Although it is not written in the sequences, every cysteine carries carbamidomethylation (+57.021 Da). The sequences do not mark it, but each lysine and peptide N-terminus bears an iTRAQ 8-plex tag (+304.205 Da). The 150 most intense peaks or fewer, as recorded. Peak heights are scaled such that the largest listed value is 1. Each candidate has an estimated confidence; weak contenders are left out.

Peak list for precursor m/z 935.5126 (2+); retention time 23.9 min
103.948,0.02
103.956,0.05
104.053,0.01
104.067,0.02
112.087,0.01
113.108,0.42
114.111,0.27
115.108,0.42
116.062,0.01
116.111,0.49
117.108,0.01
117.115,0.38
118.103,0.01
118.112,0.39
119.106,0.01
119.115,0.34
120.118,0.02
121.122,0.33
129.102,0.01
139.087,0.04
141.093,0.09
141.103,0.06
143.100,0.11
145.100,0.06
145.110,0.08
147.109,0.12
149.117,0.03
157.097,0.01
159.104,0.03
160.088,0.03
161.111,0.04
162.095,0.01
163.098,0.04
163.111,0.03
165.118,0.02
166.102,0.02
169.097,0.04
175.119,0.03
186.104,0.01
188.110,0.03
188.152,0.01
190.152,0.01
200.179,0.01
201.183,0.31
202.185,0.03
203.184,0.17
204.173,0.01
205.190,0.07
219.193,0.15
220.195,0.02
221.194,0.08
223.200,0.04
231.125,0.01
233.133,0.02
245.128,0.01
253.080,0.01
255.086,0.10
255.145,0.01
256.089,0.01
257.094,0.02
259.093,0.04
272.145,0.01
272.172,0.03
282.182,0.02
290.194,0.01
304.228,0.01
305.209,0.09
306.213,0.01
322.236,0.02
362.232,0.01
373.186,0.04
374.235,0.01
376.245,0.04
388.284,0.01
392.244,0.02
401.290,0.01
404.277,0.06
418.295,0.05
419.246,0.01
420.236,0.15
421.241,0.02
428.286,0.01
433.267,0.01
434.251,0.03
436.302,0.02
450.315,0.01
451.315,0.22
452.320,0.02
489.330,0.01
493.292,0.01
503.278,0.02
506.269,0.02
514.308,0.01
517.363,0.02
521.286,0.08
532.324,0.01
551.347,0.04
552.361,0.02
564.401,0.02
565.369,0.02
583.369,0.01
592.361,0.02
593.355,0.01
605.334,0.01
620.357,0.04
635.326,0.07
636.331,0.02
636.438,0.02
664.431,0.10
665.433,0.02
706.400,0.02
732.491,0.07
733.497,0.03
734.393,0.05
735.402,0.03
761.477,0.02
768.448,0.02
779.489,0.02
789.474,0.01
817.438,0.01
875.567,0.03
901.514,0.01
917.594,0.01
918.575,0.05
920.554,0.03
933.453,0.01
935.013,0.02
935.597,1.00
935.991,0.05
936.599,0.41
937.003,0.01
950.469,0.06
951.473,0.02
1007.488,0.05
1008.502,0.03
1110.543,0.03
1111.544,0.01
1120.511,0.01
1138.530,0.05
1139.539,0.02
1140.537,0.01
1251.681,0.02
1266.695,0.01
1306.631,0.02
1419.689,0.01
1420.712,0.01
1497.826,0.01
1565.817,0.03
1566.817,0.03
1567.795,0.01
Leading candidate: DTNVTDGMPAIK (0.99)
Mods: only the fixed ones; Molecular formula: C66[13C]14H136N20[15N]2O26S; Theoretical neutral mass: 1869.0127 Da; Mass error: -1.1 ppm; Bonds covered: 9 of 11; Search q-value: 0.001; Order not shown by the fragments: T5-D6, P9-A10
Labelled peaks: 451.315: y1 | 564.401: y2 | 732.491: y4 | 920.554: y6 | 420.236: b1 | 521.286: b2 | 635.326: b3 | 734.393: b4 | 950.469: b6 | 1007.488: b7 | 1138.530: b8 | 1306.631: b10 | 1419.689: b11 | 503.278: b2-H2O | 817.438: b5-H2O | 933.453: b6-NH3 | 1120.511: b8-H2O | 392.244: a1 | 493.292: a2 | 706.400: a4 | 282.182: int(PAI) | 104.053: imm. M | 305.209: cleaved tag | 113.108: reporter ion | 114.111: reporter ion | 115.108: reporter ion | 116.111: reporter ion | 117.108: reporter ion | 117.115: reporter ion | 118.103: reporter ion | 118.112: reporter ion | 119.106: reporter ion | 119.115: reporter ion | 120.118: reporter ion | 121.122: reporter ion | 306.213: cleaved tag M+1 | 421.241: b1 M+1 | 452.320: y1 M+1 | 636.331: b3 M+1 | 733.497: y4 M+1 | 735.402: b4 M+1 | 951.473: b6 M+1 | 1139.539: b8 M+1 | 1140.537: b8 M+2

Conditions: Organism of origin: Microcystis aeruginosa. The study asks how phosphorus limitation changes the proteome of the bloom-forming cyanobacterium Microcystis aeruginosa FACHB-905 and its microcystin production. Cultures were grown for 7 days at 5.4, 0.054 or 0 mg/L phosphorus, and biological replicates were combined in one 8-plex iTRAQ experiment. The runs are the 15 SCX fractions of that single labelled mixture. Conditions of this sample: strain: FACHB-905; material: cells; medium: BG-11 with varied phosphorus; time: 7 days; mixed conditions: phosphorus 5.4 mg/L (2 replicates), 0.054 mg/L (3 replicates), 0 mg/L (3 replicates); fraction: SCX fraction 6. Digest: trypsin. Spectra were acquired by HCD fragmentation; the instrument was Q Exactive HF.